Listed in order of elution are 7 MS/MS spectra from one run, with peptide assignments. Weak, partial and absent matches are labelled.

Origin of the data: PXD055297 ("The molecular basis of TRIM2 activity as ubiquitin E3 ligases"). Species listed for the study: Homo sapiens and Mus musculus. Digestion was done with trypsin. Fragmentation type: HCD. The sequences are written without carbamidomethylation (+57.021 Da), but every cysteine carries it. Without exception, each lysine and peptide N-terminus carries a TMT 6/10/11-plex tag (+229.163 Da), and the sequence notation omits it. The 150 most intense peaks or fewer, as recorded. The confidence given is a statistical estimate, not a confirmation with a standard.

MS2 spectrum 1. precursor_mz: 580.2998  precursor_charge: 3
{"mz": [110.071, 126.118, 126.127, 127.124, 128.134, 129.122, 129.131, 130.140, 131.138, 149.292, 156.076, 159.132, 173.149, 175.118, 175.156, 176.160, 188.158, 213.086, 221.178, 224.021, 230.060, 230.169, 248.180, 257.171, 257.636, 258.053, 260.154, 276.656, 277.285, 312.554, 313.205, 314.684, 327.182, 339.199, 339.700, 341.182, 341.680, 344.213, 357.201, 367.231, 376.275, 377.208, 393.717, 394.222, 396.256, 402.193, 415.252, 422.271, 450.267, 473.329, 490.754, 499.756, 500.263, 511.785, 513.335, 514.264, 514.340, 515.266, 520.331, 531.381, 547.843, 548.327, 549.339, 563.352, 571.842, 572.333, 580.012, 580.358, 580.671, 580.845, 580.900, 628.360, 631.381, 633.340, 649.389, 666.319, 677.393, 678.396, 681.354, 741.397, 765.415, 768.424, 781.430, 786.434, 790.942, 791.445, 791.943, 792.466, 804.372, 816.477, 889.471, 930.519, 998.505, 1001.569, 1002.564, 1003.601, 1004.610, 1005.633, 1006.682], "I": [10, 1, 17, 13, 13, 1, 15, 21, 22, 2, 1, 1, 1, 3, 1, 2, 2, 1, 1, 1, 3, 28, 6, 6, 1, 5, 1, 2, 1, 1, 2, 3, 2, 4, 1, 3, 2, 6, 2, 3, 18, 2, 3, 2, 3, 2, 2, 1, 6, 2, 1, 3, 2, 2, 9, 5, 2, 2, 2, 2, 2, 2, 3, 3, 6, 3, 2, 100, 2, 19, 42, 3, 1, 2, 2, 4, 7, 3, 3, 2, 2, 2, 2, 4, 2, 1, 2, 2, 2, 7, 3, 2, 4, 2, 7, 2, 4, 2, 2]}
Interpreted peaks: y(1) 376.275; y(2) 513.335; y(2)²⁺ 257.171; y(3) 628.360; y(3)²⁺ 314.684; y(5) 786.434; y(5)²⁺ 393.717; y(7) 998.505; y(7)²⁺ 499.756; b(1) 377.208; b(2) 514.264; b(2)²⁺ 257.636; b(4) 741.397; y(5)-H2O 768.424; y(7)-H2O²⁺ 490.754; b(2)-CH4SO 450.267; b(3)-CH4SO 563.352; b(4)-CH4SO 677.393; b(6)-CH4SO 889.471; H immonium 110.071; cleaved tag 230.169; tag reporter 126.118; tag reporter 126.127; tag reporter 127.124; tag reporter 128.134; tag reporter 129.131; tag reporter 130.140; tag reporter 131.138; y(5)²⁺ isotope 394.222; y(7)²⁺ isotope 500.263; y(2) isotope 514.340; b(2) isotope 515.266; b(4)-CH4SO isotope 678.396
Best match: M[Oxidation]HLNPDGTDHK
Probability correct: 90%
Runners-up: none
Elemental formula: C68[13C]8H121N19[15N]2O23S
Intensity explained: 43%
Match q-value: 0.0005

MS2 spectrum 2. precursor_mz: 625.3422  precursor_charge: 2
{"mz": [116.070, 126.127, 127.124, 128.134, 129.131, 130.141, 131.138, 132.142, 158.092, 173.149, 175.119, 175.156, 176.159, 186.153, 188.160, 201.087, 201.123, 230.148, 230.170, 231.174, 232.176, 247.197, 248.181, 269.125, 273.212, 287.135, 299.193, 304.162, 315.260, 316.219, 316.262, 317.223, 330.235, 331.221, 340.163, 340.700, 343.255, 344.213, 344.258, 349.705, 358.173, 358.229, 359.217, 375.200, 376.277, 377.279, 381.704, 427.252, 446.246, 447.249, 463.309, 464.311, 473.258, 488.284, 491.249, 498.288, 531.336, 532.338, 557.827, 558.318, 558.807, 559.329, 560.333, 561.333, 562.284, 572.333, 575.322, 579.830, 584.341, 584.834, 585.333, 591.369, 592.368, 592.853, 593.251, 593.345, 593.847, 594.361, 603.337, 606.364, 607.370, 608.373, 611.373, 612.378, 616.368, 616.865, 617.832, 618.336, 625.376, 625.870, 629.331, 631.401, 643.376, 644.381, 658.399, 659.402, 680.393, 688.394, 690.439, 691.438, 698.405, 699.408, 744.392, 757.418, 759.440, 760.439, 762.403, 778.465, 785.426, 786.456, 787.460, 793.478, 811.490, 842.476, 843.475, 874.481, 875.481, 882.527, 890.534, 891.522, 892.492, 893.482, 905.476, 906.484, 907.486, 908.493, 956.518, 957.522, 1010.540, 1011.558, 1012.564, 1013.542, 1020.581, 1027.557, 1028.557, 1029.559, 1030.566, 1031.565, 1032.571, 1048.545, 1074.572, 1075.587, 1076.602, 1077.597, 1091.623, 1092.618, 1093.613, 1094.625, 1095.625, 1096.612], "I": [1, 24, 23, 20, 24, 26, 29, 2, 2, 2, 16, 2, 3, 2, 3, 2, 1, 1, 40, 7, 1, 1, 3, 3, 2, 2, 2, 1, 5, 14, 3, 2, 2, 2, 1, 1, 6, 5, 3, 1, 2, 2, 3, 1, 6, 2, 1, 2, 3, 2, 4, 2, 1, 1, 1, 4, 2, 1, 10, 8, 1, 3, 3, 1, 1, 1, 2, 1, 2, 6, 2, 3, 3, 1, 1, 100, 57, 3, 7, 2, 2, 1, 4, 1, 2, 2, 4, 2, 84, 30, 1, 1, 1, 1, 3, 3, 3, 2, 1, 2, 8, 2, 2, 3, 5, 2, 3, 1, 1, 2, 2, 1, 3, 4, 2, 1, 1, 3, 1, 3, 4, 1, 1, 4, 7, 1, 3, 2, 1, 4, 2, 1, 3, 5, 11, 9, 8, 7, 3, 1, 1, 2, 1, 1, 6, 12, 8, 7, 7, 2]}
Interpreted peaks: y(1) 175.119; y(2) 304.162; y(3) 375.200; y(4) 488.284; y(5) 575.322; y(6) 688.394; y(7) 759.440; y(8) 906.484; b(1) 344.213; b(2) 491.249; b(3) 562.284; b(5) 762.403; y(1)-NH3 158.092; y(2)-NH3 287.135; y(3)-NH3 358.173; y(8)-CH4SO 842.476; b(2)-CH4SO 427.252; b(3)-CH4SO 498.288; b(4)-CH4SO 611.373; b(5)-CH4SO 698.405; b(5)-H2O 744.392; b(6)-CH4SO 811.490; b(7)-CH4SO 882.527; a(1) 316.219; precursor-CH4SO²⁺ 593.345; cleaved tag 230.170; tag reporter 126.127; tag reporter 127.124; tag reporter 128.134; tag reporter 129.131; tag reporter 130.141; tag reporter 131.138; tag reporter isotope 132.142; cleaved tag isotope 231.174; cleaved tag 2nd isotope 232.176; a(1) isotope 317.223; precursor-CH4SO²⁺ isotope 593.847; b(4)-CH4SO isotope 612.378; b(5)-CH4SO isotope 699.408; y(7) isotope 760.439; y(8)-CH4SO isotope 843.475
Best match: NM[Oxidation]ALSIAER
Probability correct: 90%
Runners-up: none
Elemental formula: C49[13C]4H93N14[15N]O17S
Intensity explained: 52%
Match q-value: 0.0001

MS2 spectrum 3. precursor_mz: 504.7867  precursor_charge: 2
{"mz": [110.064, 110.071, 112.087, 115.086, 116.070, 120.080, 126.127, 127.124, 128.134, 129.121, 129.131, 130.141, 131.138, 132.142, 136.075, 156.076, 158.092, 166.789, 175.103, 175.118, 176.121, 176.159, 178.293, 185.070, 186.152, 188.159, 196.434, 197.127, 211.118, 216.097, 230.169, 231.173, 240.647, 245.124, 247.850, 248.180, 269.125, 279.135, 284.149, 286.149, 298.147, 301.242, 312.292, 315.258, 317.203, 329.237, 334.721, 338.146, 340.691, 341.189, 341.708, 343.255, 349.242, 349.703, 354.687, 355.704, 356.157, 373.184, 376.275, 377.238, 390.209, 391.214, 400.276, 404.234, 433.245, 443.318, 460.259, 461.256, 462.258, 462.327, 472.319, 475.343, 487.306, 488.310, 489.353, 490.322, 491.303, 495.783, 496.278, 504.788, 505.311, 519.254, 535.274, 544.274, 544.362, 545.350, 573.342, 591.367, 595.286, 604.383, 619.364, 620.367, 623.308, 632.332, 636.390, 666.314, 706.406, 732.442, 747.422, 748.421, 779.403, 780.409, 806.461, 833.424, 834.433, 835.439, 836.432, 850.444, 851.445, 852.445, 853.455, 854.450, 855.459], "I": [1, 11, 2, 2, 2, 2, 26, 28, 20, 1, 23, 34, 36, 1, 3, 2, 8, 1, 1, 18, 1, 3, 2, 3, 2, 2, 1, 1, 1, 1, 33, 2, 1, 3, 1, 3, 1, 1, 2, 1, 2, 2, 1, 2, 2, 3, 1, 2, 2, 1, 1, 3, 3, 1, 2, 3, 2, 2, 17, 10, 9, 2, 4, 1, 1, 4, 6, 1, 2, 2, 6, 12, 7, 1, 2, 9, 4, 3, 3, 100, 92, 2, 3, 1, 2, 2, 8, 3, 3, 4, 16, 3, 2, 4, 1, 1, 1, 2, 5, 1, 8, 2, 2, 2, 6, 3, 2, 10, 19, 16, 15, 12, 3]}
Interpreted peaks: y(1) 175.118; y(4) 390.209; y(5) 519.254; y(6) 632.332; b(1) 377.238; b(2) 490.322; b(3) 619.364; b(5) 747.422; y(1)-NH3 158.092; y(2)-NH3 245.124; y(4)-NH3 373.184; a(1) 349.242; a(2) 462.327; a(3) 591.367; precursor-H2O²⁺ 495.783; precursor-NH3²⁺ 496.278; precursor²⁺ 504.788; internal-AGS 216.097; R-NH3 immonium 112.087; F immonium 120.080; cleaved tag 230.169; tag reporter 126.127; tag reporter 127.124; tag reporter 128.134; tag reporter 129.131; tag reporter 130.141; tag reporter 131.138; tag reporter isotope 132.142; y(1) isotope 176.121; cleaved tag isotope 231.173; y(4) isotope 391.214; b(3) isotope 620.367; b(5) isotope 748.421
Best match: FLEAGSR
Probability correct: 95%
Runners-up: none
Elemental formula: C42[13C]4H74N11[15N]O13
Intensity explained: 53%
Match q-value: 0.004
From protein: Tubulin polyglutamylase complex subunit 1 (TPGS1, Q6ZTW0)

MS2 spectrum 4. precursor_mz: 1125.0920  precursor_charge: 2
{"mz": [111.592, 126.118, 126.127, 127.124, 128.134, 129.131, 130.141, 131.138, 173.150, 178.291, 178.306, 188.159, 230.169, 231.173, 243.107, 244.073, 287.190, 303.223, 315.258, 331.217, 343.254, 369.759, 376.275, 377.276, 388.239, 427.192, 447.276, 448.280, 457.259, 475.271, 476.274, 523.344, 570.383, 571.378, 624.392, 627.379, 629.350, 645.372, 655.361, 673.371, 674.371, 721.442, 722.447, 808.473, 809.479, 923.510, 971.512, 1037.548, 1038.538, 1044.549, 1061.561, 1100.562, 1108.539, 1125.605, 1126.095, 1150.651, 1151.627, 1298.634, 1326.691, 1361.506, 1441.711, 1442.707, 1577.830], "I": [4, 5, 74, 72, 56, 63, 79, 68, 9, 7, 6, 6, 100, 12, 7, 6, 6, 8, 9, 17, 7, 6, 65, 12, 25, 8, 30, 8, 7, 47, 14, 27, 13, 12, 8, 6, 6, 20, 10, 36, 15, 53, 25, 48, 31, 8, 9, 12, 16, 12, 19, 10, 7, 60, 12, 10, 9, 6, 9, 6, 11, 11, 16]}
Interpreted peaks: y(1) 376.275; y(2) 523.344; y(3) 624.392; y(4) 721.442; y(5) 808.473; y(6) 923.510; y(7) 1037.548; b(1) 331.217; b(2) 388.239; b(3) 475.271; b(5) 673.371; b(11) 1326.691; b(12) 1441.711; b(3)-H2O 457.259; b(5)-H2O 655.361; a(1) 303.223; a(3) 447.276; a(5) 645.372; internal-NQ 243.107; internal-PSNQ 427.192; cleaved tag 230.169; tag reporter 126.118; tag reporter 126.127; tag reporter 127.124; tag reporter 128.134; tag reporter 129.131; tag reporter 130.141; tag reporter 131.138; cleaved tag isotope 231.173; y(1) isotope 377.276; a(3) isotope 448.280; b(3) isotope 476.274; b(5) isotope 674.371; y(4) isotope 722.447; y(5) isotope 809.479; b(12) isotope 1442.707
Best match: TGSPTPSNQLNDSPTFK
Probability correct: 99%
Runners-up: none
Elemental formula: C92[13C]8H159N23[15N]2O33
Intensity explained: 79%
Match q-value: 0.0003
From protein: Histone-lysine N-methyltransferase SETD2 (Setd2, E9Q5F9)

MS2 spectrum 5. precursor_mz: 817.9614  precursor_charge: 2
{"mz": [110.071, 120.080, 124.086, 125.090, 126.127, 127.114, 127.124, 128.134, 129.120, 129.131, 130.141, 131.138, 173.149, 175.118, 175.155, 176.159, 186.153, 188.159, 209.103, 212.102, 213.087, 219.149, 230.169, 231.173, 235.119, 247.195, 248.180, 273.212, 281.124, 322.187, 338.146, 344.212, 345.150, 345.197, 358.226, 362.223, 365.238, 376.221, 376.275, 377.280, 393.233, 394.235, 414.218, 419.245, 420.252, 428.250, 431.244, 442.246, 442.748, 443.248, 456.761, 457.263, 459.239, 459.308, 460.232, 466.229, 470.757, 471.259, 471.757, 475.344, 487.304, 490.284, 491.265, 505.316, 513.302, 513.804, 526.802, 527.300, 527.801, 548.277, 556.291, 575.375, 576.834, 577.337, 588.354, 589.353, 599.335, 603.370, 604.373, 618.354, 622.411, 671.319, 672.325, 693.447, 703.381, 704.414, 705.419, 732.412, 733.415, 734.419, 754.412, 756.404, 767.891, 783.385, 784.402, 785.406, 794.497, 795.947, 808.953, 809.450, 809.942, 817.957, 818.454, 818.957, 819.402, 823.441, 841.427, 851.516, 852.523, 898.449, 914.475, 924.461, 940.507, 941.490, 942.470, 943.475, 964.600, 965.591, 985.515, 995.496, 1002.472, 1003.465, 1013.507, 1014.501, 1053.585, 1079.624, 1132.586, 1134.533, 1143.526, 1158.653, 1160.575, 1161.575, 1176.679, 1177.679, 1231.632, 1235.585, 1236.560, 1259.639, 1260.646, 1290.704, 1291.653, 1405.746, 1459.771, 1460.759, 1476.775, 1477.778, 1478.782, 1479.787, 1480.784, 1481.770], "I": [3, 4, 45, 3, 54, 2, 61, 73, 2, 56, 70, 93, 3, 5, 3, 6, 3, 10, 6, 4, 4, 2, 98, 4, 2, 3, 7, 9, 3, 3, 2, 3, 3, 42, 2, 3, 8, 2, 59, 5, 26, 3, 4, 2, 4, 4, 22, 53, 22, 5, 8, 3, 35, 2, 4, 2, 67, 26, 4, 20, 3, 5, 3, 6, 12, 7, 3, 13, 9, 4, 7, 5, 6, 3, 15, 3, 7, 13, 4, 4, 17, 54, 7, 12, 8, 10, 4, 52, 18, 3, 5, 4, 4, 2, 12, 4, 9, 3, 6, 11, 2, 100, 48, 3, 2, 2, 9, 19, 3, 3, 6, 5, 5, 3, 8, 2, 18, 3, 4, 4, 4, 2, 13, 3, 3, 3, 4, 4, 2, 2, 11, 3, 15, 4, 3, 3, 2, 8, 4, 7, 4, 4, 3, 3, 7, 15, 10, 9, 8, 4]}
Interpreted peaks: y(1) 376.275; y(2) 475.344; y(3) 622.411; y(4) 693.447; y(5) 794.497; y(6) 851.516; y(7) 964.600; y(8) 1079.624; y(9) 1176.679; b(1) 345.197; b(2) 459.239; b(3) 556.291; b(4) 671.319; b(5) 784.402; b(6) 841.427; b(7) 942.470; b(8) 1013.507; b(9) 1160.575; b(10) 1259.639; b(7)-H2O 924.461; b(8)-H2O 995.496; a(2) 431.244; a(5) 756.404; a(7) 914.475; a(8) 985.515; a(9) 1132.586; precursor-H2O²⁺ 808.953; precursor-NH3²⁺ 809.450; precursor²⁺ 817.957; F immonium 120.080; cleaved tag 230.169; tag reporter 126.127; tag reporter 127.124; tag reporter 128.134; tag reporter 129.131; tag reporter 130.141; tag reporter 131.138; cleaved tag isotope 231.173; y(1) isotope 377.280; b(4) isotope 672.325; b(5) isotope 785.406; precursor²⁺ isotope 818.454; precursor²⁺ 2nd isotope 818.957; y(6) isotope 852.523; b(7) isotope 943.475; b(9) isotope 1161.575; y(9) isotope 1177.679; b(10) isotope 1260.646
Best match: DNPDLGTAFVK
Probability correct: 99%
Runners-up: none
Elemental formula: C68[13C]8H121N15[15N]2O22
Intensity explained: 60%
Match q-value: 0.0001

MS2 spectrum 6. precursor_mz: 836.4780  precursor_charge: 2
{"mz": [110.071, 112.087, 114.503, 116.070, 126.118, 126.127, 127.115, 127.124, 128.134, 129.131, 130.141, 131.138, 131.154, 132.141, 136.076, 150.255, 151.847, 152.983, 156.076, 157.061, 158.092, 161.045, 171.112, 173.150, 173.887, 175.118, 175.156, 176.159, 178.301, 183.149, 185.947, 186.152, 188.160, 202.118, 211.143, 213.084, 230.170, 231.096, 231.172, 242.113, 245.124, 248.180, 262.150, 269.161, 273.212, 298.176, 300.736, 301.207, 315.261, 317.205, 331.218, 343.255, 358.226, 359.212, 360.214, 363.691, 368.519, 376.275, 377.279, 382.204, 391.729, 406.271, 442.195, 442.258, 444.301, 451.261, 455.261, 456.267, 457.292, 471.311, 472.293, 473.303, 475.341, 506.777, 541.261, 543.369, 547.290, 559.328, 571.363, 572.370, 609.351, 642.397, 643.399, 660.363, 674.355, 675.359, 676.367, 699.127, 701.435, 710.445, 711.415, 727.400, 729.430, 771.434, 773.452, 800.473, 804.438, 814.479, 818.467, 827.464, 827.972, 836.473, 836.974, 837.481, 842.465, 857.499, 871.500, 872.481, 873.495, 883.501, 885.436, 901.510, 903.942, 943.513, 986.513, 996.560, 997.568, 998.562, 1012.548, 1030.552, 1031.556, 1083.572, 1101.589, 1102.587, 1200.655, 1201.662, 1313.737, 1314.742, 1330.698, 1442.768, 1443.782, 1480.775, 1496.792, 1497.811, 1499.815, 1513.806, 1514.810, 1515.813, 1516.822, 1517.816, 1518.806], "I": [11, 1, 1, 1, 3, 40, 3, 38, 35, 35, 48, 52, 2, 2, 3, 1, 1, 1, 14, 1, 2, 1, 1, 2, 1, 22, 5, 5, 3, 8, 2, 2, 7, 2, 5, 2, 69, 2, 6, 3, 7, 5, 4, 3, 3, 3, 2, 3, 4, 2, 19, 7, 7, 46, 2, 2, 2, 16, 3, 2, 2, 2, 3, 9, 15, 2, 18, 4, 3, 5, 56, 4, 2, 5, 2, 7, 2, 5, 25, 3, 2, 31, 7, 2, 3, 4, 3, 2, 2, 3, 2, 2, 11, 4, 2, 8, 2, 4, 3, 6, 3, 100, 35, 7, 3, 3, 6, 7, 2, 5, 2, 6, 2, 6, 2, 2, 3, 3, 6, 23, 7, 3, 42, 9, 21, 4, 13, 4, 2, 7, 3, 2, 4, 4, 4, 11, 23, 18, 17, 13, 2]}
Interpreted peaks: y(1) 175.118; y(2) 262.150; y(7) 771.434; y(8) 872.481; y(9) 943.513; y(13) 1313.737; b(1) 359.212; b(2) 472.293; b(3) 571.363; b(4) 642.397; b(5) 729.430; b(6) 800.473; b(7) 901.510; b(8) 1030.552; b(9) 1101.589; b(10) 1200.655; y(1)-NH3 158.092; y(2)-NH3 245.124; y(4)-NH3 455.261; y(10)-H2O²⁺ 506.777; b(5)-H2O 711.415; b(7)-H2O 883.501; b(8)-H2O 1012.548; b(9)-H2O 1083.572; a(1) 331.218; a(2) 444.301; a(3) 543.369; a(5) 701.435; precursor-H2O²⁺ 827.464; precursor²⁺ 836.473; internal-VA 171.112; internal-PI-CO 183.149; internal-PI 211.143; internal-TE-H2O 213.084; internal-TE 231.096; internal-PIS 298.176; R-NH3 immonium 112.087; cleaved tag 230.170; tag reporter 126.118; tag reporter 126.127; tag reporter 127.124; tag reporter 128.134; tag reporter 129.131; tag reporter 130.141; tag reporter 131.138; tag reporter isotope 132.141; cleaved tag isotope 231.172; b(1) isotope 360.214; y(4)-NH3 isotope 456.267; b(3) isotope 572.370; b(4) isotope 643.399; precursor-H2O²⁺ isotope 827.972; precursor²⁺ isotope 836.974; precursor²⁺ 2nd isotope 837.481; b(8) isotope 1031.556; b(9) isotope 1102.587; b(10) isotope 1201.662; y(13) isotope 1314.742
Best match: ELVASATEAVPISR
Probability correct: 99%
Runners-up: none
Elemental formula: C70[13C]4H127N18[15N]O24
Intensity explained: 74%
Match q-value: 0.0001
From protein: Protein PRRC2A (Prrc2a, Q7TSC1)

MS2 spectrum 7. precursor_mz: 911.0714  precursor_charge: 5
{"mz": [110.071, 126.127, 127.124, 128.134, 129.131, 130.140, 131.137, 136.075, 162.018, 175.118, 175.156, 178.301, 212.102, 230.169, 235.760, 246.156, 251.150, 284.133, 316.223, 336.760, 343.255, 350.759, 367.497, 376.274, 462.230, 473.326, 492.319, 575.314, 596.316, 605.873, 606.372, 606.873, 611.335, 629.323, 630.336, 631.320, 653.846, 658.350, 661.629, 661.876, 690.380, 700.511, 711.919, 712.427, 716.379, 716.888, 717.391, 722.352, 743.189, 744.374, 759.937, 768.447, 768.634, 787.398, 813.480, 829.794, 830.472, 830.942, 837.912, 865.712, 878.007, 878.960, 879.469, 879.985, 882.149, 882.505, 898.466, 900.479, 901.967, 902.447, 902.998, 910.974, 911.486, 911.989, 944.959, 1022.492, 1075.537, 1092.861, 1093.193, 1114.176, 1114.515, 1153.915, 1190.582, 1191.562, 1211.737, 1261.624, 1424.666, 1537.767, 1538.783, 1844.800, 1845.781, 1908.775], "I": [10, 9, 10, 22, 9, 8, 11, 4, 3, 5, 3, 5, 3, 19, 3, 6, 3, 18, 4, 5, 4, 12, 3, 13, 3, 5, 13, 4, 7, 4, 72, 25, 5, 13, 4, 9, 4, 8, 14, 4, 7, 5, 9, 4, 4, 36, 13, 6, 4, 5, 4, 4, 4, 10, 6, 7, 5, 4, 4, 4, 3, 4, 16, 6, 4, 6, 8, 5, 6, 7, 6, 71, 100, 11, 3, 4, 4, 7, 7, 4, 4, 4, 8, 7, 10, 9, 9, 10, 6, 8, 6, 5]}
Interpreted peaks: y(1) 175.118; y(2) 246.156; y(4) 462.230; y(5) 575.314; y(6) 722.352; b(1) 343.255; b(2) 700.511; b(2)²⁺ 350.759; b(5)²⁺ 492.319; b(7) 1211.737; b(7)²⁺ 606.372; b(9)²⁺ 711.919; y(6)-CH4SO 658.350; y(7)-CH4SO 787.398; y(8)-CH4SO 900.479; cleaved tag 230.169; tag reporter 126.127; tag reporter 127.124; tag reporter 128.134; tag reporter 129.131; tag reporter 130.140; tag reporter 131.137; b(7)²⁺ isotope 606.873; b(9)²⁺ isotope 712.427
Best match: LKPGEIDPNPETKPARPDPIDMDEDELEM[Oxidation]LSEAR
Probability correct: 80%
Runners-up: LKPGEIDPNPETKPARPDPIDM[Oxidation]DEDELEMLSEAR (5%)
The fragments leave the site open.